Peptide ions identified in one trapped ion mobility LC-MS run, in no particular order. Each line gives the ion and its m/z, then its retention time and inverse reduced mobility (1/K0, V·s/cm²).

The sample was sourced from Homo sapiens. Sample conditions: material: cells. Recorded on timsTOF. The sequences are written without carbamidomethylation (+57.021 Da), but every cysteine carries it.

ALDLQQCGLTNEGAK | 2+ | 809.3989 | 34.4 min | 1.063
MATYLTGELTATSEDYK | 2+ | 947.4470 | 52.9 min | 1.152
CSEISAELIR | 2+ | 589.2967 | 38.1 min | 0.918
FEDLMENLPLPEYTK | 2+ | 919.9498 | 76.9 min | 1.137
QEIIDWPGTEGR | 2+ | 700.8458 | 49.8 min | 0.980
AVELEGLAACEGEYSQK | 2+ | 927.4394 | 45.0 min | 1.118
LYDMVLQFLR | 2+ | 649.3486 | 83.8 min | 0.957
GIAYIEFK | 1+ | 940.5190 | 47.9 min | 1.204
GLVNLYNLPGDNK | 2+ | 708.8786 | 55.1 min | 0.997
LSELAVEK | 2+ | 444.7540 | 21.3 min | 0.792
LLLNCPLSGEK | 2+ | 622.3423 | 43.4 min | 0.957
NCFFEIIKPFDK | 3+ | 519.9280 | 67.4 min | 0.844
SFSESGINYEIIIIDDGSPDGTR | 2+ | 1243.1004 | 74.3 min | 1.309
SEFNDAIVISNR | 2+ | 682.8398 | 41.8 min | 0.969
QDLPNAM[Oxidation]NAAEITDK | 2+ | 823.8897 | 30.4 min | 1.068
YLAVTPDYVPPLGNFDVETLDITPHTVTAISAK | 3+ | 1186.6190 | 83.9 min | 1.149
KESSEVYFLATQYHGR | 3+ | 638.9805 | 35.8 min | 0.891
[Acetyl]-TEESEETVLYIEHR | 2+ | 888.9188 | 52.7 min | 1.135
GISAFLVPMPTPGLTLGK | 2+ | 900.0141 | 84.3 min | 1.134
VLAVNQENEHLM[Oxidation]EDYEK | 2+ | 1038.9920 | 27.1 min | 1.210
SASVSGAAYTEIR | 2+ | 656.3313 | 26.7 min | 0.977
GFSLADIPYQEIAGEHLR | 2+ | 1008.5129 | 71.8 min | 1.267
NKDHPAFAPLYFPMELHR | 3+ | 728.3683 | 59.0 min | 0.970
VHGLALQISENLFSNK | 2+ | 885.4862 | 62.8 min | 1.149
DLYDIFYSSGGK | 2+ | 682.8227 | 68.4 min | 0.987
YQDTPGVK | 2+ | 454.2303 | 9.2 min | 0.805
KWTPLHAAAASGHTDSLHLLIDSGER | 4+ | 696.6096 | 43.9 min | 0.990
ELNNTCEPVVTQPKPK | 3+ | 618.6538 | 18.1 min | 0.929
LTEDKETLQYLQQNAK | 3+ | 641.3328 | 34.0 min | 0.920
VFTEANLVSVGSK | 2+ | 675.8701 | 44.2 min | 0.983
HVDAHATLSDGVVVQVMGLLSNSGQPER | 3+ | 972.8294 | 79.6 min | 1.042
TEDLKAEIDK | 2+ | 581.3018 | 16.4 min | 0.912
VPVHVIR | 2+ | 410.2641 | 13.6 min | 0.782
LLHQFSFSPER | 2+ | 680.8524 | 38.9 min | 0.972
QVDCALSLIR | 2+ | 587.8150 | 48.8 min | 0.920
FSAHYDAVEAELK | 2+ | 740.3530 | 35.7 min | 1.012
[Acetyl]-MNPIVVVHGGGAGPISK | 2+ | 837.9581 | 58.0 min | 1.144
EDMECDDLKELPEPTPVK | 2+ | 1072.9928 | 43.5 min | 1.201
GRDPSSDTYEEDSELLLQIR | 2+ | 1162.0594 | 60.3 min | 1.254
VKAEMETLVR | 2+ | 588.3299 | 23.1 min | 0.921
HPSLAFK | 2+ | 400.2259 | 16.1 min | 0.791
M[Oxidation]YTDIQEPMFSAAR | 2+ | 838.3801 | 47.2 min | 1.075
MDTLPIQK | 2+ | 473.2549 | 29.0 min | 0.819
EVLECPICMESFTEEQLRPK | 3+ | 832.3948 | 62.2 min | 1.041
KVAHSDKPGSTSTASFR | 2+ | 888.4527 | 7.3 min | 1.097
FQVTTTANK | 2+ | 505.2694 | 15.2 min | 0.837
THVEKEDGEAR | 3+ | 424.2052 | 3.7 min | 0.765
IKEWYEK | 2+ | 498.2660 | 16.3 min | 0.858
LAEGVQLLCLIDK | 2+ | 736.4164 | 77.6 min | 1.015
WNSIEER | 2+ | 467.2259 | 16.6 min | 0.821
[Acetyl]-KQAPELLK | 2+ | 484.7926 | 18.7 min | 0.907
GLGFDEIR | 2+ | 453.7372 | 40.7 min | 0.833
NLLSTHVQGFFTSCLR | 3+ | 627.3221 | 63.7 min | 0.834
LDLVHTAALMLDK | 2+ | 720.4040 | 74.1 min | 1.042
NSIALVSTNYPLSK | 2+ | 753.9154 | 49.7 min | 1.060
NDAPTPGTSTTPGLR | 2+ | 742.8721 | 21.3 min | 1.012
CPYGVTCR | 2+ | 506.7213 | 12.4 min | 0.832
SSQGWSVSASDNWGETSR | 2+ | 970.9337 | 41.3 min | 1.143
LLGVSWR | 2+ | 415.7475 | 47.7 min | 0.807
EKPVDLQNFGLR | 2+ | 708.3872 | 43.9 min | 0.997
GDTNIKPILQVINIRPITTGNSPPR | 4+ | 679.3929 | 65.3 min | 0.963